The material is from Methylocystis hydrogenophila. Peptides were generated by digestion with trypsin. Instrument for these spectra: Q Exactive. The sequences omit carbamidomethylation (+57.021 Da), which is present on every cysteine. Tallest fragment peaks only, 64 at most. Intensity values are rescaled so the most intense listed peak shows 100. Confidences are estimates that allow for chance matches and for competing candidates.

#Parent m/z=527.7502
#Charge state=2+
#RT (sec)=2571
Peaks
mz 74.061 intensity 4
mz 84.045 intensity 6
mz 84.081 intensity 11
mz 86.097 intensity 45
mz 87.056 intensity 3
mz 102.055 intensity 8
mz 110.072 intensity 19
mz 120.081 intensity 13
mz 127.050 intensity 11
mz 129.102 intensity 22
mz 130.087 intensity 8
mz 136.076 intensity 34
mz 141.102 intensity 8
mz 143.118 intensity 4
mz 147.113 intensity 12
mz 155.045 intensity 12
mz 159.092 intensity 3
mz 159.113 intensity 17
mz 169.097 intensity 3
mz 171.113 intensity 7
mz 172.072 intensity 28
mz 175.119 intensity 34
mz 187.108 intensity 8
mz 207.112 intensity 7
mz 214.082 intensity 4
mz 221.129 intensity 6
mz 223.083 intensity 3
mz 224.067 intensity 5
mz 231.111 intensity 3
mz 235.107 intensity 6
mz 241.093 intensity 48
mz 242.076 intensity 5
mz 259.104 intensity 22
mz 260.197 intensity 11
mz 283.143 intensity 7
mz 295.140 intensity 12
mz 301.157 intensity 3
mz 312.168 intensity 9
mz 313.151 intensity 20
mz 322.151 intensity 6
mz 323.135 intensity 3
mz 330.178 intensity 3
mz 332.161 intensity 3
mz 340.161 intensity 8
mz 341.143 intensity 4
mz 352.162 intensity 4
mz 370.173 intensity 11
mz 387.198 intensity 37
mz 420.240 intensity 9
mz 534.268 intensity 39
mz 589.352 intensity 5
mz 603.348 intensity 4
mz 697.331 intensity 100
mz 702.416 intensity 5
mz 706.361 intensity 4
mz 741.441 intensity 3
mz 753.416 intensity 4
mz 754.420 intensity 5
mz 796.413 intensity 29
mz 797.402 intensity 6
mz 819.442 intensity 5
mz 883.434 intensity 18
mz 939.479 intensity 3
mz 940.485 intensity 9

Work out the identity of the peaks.
87.056 imm N; 120.081 imm F; 136.076 imm Y; 155.045 b2-NH3; 159.113 SV-CO internal; 169.097 SV-H2O internal; 172.072 b2; 175.119 y1; 187.108 SV internal; 231.111 a3; 241.093 b3-H2O; 242.076 b3-NH3; 259.104 b3; 340.161 b4-H2O; 341.143 b4-NH3; 370.173 y3-NH3; 387.198 y3; 534.268 y4; 697.331 y5; 883.434 y7

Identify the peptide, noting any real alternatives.
GNSVYFPDR
Confidence: secure, 99%